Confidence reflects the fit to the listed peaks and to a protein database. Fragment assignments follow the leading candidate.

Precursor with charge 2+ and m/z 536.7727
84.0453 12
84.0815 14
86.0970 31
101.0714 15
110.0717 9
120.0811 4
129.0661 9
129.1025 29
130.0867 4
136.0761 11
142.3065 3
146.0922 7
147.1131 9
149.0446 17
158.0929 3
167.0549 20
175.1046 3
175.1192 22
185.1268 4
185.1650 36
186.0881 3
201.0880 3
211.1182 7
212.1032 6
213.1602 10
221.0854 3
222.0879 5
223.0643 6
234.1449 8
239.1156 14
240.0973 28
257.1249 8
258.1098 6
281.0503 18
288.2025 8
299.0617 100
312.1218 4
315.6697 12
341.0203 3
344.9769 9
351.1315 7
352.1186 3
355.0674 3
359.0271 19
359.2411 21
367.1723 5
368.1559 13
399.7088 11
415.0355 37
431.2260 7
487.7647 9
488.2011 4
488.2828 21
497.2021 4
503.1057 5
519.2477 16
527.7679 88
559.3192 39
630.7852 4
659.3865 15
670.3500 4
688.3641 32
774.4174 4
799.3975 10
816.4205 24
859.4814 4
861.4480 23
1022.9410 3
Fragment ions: y1 +R = 175.1192 | y2 +L = 288.2025 | y3 +A = 359.2411 | y4 +E = 488.2828 | y5 +A = 559.3192 | y6 +E = 688.3641 | y7 +Q = 816.4205 | b2 +QQ = 257.1249 | y1-NH3 = 158.0929 | y6-H2O = 670.3500 | y7-NH3 = 799.3975 | y7-H2O(2+) = 399.7088 | b2-H2O = 239.1156 | b2-NH3 = 240.0973 | b3-H2O = 367.1723 | b3-NH3 = 368.1559 | b4-NH3 = 497.2021 | a1 = 101.0714 | precursor-H2O(2+) = 527.7679 | internal AL = 185.1268 | internal EA = 201.0880 | internal QE = 258.1098 | imm E-H2O = 84.0453 | imm L/I = 86.0970
Interpretation: QQQEAEALR
Confidence: firm, 99%
Modified residues: none
Formula: C43H73N15O17
Theoretical neutral mass: 1071.5309 Da
Backbone bonds with an ion: 7 of 8
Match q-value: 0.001

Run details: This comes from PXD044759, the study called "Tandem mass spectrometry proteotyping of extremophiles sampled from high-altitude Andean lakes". Sample conditions: organism: unclassified Chromatiaceae bacterium; strain: isolate SS13; material: cells. The digesting enzyme was trypsin. The instrument was Q Exactive HF.